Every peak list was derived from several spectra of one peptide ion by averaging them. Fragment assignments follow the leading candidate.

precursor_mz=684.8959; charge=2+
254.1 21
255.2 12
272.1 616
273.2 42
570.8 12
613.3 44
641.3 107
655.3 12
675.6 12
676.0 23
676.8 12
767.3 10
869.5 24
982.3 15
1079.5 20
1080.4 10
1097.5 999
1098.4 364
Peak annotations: 272.1 -> y2 +PR, 767.3 -> b7, 1097.5 -> b10 +SKD, 254.1 -> y2-18, 1079.5 -> b10-18, 676.0 -> prec-18^2+, 1098.4 -> b10 13C
Best match: LDVVNLISKDPR [probable, 90%]
Theoretical neutral mass: 1367.7773 Da | Intensity explained: 87% | Backbone bonds with an ion: 2 of 11 | From protein: Trehalose-6-phosphate hydrolase (treC, P28904) | Residues whose order the peaks leave open: L1-I7, S8-D10, P11-R12

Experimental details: Species sampled: Escherichia coli. How were the ions fragmented? By CID. Fragment m/z values are accurate only to about 0.5.